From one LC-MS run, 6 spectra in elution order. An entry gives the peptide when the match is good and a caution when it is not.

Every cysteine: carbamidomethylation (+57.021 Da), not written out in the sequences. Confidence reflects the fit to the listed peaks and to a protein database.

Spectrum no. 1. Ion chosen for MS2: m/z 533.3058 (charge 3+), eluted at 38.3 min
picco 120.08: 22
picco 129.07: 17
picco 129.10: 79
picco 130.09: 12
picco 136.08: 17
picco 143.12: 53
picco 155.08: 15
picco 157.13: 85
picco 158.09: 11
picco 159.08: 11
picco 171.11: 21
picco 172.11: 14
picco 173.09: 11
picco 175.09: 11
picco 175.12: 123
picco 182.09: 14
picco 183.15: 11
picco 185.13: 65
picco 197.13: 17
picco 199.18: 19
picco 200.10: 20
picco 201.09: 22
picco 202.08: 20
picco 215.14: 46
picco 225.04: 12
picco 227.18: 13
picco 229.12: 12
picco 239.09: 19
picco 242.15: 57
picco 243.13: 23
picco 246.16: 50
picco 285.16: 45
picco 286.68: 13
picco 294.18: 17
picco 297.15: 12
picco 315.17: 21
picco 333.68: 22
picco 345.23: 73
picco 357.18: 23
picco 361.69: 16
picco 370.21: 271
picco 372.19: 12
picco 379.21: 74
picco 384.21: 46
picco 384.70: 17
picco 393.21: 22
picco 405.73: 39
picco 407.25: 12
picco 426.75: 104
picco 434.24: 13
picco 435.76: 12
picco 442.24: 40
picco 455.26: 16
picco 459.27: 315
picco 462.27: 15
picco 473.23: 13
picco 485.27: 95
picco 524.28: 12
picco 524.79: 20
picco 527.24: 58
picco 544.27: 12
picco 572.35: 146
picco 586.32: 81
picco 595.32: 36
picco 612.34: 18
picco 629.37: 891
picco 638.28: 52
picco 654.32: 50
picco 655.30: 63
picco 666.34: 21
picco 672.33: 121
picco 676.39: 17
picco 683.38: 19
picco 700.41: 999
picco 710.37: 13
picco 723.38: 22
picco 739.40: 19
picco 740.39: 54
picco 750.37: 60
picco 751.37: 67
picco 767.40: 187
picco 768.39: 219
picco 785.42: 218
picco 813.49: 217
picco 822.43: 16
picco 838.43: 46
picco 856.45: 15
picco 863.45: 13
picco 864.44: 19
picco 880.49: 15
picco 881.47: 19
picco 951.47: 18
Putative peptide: not identified

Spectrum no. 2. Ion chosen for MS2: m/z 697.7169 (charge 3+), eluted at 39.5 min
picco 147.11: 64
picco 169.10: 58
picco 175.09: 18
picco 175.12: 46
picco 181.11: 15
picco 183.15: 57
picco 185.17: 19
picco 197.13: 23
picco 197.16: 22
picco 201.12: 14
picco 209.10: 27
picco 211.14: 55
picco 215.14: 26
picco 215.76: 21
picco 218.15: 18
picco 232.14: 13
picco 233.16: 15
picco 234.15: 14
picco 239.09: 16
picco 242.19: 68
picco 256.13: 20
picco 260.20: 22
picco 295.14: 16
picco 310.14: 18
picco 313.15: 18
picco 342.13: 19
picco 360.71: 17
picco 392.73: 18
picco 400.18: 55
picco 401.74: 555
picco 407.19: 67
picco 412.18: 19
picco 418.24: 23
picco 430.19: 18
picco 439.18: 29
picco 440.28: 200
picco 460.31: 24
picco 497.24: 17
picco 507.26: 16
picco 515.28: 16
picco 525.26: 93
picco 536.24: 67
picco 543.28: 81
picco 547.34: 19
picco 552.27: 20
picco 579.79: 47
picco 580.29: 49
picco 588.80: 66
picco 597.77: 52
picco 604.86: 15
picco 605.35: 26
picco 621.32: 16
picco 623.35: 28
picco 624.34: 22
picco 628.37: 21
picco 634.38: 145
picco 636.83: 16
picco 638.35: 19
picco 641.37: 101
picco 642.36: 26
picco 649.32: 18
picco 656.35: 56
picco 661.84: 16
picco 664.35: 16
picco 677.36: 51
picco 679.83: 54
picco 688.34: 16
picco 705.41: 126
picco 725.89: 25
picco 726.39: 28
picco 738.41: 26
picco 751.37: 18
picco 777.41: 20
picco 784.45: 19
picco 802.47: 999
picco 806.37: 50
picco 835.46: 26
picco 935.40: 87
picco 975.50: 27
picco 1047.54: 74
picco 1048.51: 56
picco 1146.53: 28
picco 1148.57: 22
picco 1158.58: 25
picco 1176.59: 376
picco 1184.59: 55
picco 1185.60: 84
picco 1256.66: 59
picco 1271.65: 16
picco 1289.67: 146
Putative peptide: unassigned

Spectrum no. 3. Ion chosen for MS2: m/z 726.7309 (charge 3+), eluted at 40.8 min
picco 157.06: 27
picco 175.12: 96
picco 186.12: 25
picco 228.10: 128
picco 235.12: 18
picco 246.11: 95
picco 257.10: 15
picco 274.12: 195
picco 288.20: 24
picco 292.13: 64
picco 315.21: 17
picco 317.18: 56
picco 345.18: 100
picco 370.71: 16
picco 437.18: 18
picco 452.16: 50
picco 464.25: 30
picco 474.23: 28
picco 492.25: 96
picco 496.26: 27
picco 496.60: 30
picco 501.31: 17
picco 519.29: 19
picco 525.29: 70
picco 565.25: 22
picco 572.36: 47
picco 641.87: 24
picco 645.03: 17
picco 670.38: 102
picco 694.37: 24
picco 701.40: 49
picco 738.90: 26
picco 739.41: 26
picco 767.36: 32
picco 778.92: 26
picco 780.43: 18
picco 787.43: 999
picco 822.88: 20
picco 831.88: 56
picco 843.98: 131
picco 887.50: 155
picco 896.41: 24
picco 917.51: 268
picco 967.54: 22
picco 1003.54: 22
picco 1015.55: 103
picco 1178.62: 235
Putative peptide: SSAVFIPHGPGAVRD[Methyl]VASQIR (0.25); SSAVFIPHGPGAVR[Methyl]DVASQIR (0.10); anything else (0.65)
Marked peaks under the best match: 787.43 = y15^2+, 917.51 = y17^2+, 843.98 = y16^2+, 228.10 = b3-H2O, 670.38 = y13^2+, 345.18 = b4, 175.12 = y1, 492.25 = b5, 246.11 = b3, 317.18 = a4, 464.25 = a5, 474.23 = b5-H2O, 157.06 = b2-H2O, 739.41 = y14^2+ isotope, 778.92 = y15-NH3^2+, 738.90 = y14^2+, 641.87 = y12^2+, 288.20 = y2, 235.12 = internal-PH

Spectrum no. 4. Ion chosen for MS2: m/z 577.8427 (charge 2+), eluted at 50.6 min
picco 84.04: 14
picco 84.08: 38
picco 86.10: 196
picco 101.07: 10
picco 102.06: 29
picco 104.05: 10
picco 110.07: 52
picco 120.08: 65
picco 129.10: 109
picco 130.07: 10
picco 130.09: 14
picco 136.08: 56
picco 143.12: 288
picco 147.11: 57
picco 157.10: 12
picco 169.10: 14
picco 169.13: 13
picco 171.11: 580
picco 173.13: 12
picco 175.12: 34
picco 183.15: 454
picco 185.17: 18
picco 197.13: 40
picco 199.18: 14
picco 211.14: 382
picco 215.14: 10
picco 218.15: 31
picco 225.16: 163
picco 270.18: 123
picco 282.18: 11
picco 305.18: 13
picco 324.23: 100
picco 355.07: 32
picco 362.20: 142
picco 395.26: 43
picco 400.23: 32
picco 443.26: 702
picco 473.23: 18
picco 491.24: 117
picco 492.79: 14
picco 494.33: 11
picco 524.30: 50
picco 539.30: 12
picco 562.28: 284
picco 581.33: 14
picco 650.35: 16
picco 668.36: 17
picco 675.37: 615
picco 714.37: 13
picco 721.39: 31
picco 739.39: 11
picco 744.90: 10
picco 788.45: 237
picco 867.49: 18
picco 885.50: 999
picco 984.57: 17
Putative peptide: no peptide assigned

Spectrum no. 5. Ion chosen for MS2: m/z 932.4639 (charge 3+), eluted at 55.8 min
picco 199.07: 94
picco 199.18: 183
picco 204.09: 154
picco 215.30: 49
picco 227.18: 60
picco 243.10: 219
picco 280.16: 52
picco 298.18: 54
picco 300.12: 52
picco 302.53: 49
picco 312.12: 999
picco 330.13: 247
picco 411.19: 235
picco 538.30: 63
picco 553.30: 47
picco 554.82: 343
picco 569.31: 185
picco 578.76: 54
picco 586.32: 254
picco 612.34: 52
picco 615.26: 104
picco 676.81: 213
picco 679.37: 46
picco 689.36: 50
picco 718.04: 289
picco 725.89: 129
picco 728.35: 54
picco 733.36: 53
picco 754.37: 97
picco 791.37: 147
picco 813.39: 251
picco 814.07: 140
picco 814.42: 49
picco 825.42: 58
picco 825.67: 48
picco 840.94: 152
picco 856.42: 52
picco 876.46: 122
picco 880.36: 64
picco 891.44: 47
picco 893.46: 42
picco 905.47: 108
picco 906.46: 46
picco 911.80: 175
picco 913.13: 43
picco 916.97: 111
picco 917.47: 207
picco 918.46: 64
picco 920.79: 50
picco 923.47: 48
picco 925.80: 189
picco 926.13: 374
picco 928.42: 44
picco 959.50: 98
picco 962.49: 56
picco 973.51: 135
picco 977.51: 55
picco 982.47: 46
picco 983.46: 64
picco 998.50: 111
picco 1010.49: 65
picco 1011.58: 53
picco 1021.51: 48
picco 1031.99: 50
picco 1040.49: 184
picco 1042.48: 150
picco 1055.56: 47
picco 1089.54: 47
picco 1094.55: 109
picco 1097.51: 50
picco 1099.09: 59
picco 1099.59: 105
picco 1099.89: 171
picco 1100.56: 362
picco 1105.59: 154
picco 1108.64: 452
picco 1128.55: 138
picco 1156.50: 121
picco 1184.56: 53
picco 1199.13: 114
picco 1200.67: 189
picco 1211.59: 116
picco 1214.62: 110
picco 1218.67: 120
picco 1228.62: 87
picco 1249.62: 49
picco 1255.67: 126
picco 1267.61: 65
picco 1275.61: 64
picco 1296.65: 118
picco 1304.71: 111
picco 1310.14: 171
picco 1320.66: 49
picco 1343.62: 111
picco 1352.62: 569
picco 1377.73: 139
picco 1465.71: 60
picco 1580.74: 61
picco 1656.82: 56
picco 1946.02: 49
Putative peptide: LLENGDRWETEIAENLRSESLYR with an M+2 precursor (0.90)
Marked peaks: 926.13 = parent-NH3^3+, 925.80 = parent-H2O^3+, 569.31 = y9^2+, 199.18 = a2, 1310.14 = b22^2+, 840.94 = y14^2+, 1128.55 = b19^2+, 725.89 = y12^2+, 998.50 = y16^2+, 1343.62 = b11, 905.47 = y15^2+, 754.37 = y6, 1228.62 = b21^2+, 1275.61 = y21-NH3^2+, 538.30 = y4, 227.18 = b2, 1656.82 = b14, 856.42 = y21^3+, 1320.66 = y11-NH3, 1249.62 = y10-NH3, 893.46 = y7-NH3

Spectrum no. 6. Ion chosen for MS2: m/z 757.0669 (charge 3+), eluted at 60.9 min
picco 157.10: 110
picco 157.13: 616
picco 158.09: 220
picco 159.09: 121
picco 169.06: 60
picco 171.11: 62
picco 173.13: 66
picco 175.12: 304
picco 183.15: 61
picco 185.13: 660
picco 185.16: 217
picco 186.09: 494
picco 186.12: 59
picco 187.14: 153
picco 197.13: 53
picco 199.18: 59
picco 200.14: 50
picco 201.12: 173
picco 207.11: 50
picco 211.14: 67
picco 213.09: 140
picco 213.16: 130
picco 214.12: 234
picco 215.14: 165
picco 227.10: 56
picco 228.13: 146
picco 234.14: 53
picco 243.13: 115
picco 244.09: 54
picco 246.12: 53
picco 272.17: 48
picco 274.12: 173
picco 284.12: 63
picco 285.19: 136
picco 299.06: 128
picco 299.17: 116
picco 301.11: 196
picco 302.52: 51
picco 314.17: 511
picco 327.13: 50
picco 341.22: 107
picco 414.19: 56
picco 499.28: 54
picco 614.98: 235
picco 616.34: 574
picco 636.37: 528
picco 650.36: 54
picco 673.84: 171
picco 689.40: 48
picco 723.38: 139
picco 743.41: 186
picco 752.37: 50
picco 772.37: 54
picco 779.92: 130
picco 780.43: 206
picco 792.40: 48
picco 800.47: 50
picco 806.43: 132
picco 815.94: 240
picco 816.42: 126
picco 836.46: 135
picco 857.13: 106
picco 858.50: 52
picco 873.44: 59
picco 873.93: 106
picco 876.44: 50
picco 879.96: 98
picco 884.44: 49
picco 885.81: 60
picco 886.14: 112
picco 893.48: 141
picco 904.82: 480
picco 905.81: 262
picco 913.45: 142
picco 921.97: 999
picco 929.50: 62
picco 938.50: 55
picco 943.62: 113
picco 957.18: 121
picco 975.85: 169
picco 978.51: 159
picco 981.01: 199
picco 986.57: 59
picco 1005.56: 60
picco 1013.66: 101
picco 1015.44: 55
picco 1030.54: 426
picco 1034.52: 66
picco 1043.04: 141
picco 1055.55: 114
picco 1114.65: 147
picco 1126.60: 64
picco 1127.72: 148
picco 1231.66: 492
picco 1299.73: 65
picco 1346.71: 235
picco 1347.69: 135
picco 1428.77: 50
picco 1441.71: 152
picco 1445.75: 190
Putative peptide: AIELPN[Deamidated]AMENAGAALIREVASK (0.80); anything else (0.20)
Marked peaks: 921.97 = y18^2+, 185.13 = b2, 157.13 = a2, 314.17 = b3, 815.94 = y16^2+, 978.51 = y19^2+, 1114.65 = y11, 913.45 = y18-NH3^2+, 1043.04 = y20^2+, 873.93 = y17^2+ isotope, 1034.52 = y20-NH3^2+, 1299.73 = y13, 284.12 = internal-PN[Deamidated]A, 873.44 = y17^2+, 650.36 = y13^2+, 234.14 = y2, 1428.77 = y14, 689.40 = y6

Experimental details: Proteins were proteolysed with trypsin. Mass spectrometer used: Q Exactive HF.